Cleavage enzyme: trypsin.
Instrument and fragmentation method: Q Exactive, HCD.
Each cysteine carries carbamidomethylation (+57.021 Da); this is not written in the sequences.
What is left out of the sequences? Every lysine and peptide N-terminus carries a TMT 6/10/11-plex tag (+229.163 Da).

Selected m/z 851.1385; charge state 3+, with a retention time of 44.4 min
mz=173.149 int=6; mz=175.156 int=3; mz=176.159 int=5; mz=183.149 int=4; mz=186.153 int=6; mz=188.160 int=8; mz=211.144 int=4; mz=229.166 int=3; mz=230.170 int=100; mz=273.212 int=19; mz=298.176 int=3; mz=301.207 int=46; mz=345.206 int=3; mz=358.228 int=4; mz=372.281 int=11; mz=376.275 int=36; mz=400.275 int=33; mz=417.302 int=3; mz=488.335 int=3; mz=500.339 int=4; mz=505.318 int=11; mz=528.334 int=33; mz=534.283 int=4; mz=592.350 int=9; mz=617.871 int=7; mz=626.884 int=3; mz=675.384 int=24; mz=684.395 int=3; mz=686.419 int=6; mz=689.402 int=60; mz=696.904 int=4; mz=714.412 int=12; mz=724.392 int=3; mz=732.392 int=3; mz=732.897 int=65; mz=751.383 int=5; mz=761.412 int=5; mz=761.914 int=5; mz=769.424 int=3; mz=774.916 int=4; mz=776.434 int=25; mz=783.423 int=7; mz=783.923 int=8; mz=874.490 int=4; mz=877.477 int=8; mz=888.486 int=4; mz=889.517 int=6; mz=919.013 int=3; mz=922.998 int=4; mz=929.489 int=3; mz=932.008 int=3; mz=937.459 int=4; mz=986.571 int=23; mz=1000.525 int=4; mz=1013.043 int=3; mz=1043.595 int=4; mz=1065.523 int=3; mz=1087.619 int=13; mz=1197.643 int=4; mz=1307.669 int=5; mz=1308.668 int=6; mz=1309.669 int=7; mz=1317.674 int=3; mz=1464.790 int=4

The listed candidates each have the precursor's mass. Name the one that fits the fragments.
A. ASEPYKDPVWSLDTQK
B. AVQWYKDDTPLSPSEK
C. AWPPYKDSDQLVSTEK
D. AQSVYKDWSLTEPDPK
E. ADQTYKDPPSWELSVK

B, peptide AVQWYKDDTPLSPSEK. The b and y ions that match come to 2 for A, 22 for B, 3 for C, 2 for D and 2 for E.

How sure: very high, 99%
Explained peaks:
- int PL-CO, 183.15
- int PL, 211.14
- whole tag, 230.17
- a(1), 273.21
- int PLS, 298.18
- b(1), 301.21
- y(4)(2+), 345.21
- a(2), 372.28
- y(1), 376.28
- b(2), 400.28
- a(3), 500.34
- y(2), 505.32
- b(3), 528.33
- y(3), 592.35
- b(6)(2+), 617.87
- b(7)(2+), 675.38
- a(4), 686.42
- y(4), 689.40
- b(4), 714.41
- b(8)(2+), 732.90
- int YKDD, 751.38
- y(5), 776.43
- b(9)(2+), 783.42
- b(9)(2+) iso1, 783.92
- b(5), 877.48
- b(11)(2+), 888.49
- y(6), 889.52
- b(12)-H2O(2+), 923.00
- b(12)(2+), 932.01
- y(7), 986.57
- y(8), 1087.62
- y(10), 1317.67
- b(8), 1464.79